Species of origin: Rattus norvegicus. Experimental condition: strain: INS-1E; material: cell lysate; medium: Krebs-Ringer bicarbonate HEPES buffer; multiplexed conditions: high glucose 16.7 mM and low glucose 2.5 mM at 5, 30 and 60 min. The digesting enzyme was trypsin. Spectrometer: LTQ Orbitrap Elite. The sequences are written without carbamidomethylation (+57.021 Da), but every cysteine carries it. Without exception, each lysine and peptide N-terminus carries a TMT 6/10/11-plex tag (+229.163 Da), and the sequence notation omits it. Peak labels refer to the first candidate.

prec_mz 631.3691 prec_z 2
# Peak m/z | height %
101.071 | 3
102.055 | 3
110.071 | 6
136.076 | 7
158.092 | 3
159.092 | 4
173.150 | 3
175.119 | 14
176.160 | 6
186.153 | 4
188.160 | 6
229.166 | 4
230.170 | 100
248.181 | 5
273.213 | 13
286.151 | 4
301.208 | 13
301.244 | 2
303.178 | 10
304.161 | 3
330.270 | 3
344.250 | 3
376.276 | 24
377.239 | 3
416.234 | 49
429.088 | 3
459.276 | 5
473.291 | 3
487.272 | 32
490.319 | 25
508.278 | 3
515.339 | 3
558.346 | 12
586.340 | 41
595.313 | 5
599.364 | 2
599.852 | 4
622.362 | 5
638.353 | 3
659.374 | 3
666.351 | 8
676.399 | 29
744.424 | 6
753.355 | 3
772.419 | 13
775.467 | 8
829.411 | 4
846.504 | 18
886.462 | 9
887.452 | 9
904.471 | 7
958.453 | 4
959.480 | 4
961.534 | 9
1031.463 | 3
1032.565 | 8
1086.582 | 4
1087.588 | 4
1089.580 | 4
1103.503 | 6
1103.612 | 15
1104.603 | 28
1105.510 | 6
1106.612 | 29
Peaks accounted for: immonium W (159.092); intact tag (230.170); a1 (273.213); b1 (301.208); y1 (376.276); b2 (416.234); a3 (459.276); y2-NH3 (473.291); b3 (487.272); y2 (490.319); a4 (558.346); b4 (586.340); p-H2O++ (622.362); y3-NH3 (659.374); y3 (676.399); a5 (744.424); b5 (772.419); y4 (775.467); y5 (846.504); b6 (886.462); y6 (961.534)
Proposed sequence: ADAVWNK
Estimated probability: 0.99
Molecular formula: C52[13C]8H94N12[15N]2O15; Calculated mass: 1260.7232 Da; Bonds covered: 6 of 6; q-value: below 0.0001; Measured neutral mass: 1260.724 Da; Order not fixed by the main ion series: none